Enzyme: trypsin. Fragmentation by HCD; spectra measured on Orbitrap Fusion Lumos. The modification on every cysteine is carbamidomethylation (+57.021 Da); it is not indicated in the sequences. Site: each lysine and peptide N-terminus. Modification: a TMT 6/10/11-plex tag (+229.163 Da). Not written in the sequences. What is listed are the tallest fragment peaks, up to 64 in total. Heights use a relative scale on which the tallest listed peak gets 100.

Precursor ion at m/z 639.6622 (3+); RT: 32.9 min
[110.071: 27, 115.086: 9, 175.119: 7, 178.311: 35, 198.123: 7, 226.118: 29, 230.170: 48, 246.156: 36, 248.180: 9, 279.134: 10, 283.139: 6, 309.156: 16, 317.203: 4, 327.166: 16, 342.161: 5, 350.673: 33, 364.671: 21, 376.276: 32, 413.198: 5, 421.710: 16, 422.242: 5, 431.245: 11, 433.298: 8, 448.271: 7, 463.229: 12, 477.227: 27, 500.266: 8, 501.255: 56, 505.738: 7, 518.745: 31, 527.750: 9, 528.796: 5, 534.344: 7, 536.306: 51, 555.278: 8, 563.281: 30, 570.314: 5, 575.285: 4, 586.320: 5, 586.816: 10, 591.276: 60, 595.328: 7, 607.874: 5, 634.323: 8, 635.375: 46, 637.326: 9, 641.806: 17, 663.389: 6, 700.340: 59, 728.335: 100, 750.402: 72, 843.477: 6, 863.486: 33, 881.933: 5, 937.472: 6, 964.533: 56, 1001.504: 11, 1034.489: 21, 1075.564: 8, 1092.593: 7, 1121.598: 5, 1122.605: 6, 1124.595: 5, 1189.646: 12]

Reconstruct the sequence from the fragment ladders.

Precursor: m/z 639.6622; charge: 3+; neutral mass: 1915.965 Da.

From a start of water plus a proton (19.018), the y ions read from the C-terminal end:
y1 376.276: +357.258 = K(+229.16)
y2 536.306: +160.030 = C(+57.02)
y3 635.375: +99.069 = V
y4 750.402: +115.027 = D
y5 863.486: +113.084 = L/I
y6 964.533: +101.047 = T
y7 1092.593: +128.060 = Q
y8 1189.646: +97.053 = P
MH+ exceeds the last y ion by 727.33, corresponding to a gap that this step does not resolve

Stepping through the b ions from the N-terminus, beginning from a proton (1.007):
b1 317.203: +316.196 = S with the terminal +229.16
b2 431.245: +114.042 = N
b3 591.276: +160.031 = C(+57.02)
b4 728.335: +137.059 = H

The match is SNCHPQTIDVCK (calculated mass 1915.965 Da). The ladders do not distinguish L from I.

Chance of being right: 99%
Assignments: 728.335: b4 | 750.402: y4 | 591.276: b3 | 700.340: a4 | 964.533: y6 | 536.306: y2 | 230.170: intact tag | 635.375: y3 | 863.486: y5 | 376.276: y1 | 518.745: b7-H2O 2+ | 563.281: a3 | 226.118: int(PQ) | 477.227: b6 2+ | 110.071: imm H | 364.671: b4 2+ | 641.806: b9 2+ | 309.156: int(PQT-H2O) | 327.166: int(PQT) | 1189.646: y8 | 431.245: b2 | 586.816: y8-NH3 2+ | 527.750: b7 2+ | 555.278: int(PQTID) | 1075.564: y7-NH3 | 1092.593: y7 | 595.328: y8 2+ | 198.123: int(PQ-CO) | 586.320: y8-H2O 2+ | 413.198: b5 2+ | 317.203: b1 | 575.285: b8-H2O 2+